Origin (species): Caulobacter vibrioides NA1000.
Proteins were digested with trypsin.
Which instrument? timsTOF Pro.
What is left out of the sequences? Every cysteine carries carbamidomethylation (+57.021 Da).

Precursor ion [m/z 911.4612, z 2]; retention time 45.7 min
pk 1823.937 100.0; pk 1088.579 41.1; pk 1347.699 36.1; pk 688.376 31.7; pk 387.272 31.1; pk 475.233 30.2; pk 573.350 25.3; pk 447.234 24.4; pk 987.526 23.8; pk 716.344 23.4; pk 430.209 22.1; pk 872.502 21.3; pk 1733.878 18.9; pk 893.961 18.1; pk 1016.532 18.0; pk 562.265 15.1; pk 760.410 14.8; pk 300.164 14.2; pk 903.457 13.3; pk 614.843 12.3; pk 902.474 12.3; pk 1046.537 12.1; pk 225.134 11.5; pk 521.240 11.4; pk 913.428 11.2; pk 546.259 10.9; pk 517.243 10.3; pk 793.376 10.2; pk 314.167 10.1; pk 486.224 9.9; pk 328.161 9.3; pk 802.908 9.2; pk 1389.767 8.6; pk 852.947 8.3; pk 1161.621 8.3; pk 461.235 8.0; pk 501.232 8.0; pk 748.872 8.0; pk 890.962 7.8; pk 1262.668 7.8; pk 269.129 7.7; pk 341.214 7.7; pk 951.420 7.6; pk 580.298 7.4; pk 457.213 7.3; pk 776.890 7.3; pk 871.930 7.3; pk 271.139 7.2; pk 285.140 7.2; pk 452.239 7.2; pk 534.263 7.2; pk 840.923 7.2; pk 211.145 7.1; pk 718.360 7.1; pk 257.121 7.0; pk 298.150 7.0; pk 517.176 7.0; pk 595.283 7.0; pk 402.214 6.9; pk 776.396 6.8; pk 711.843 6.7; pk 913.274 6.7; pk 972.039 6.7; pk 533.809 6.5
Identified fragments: 271.139 b4 | 300.164 a5 | 328.161 b5 | 387.272 y3 | 447.234 a6 | 457.213 b6-H2O | 475.233 b6 | 562.265 b7 | 573.350 y4 | 580.298 y10²⁺ | 688.376 y5 | 716.344 b9-H2O | 776.396 y14²⁺ | 802.908 y15-H2O²⁺ | 872.502 y7 | 987.526 y8 | 1088.579 y9 | 1347.699 y12 | 1733.878 y17-NH3
First choice: AAGAGFSTATDLADWLVR, 0.99
Modifications: none | Molecular formula: C81H124N22O26 | Calculated mass: 1820.9057 Da | Backbone bonds with an ion: 11 of 17 | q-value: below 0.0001 | Organism: Caulobacter vibrioides | Measured neutral mass: 1820.908 Da | Stretches of unproven order: A1-A4, L12-A13, L16-R18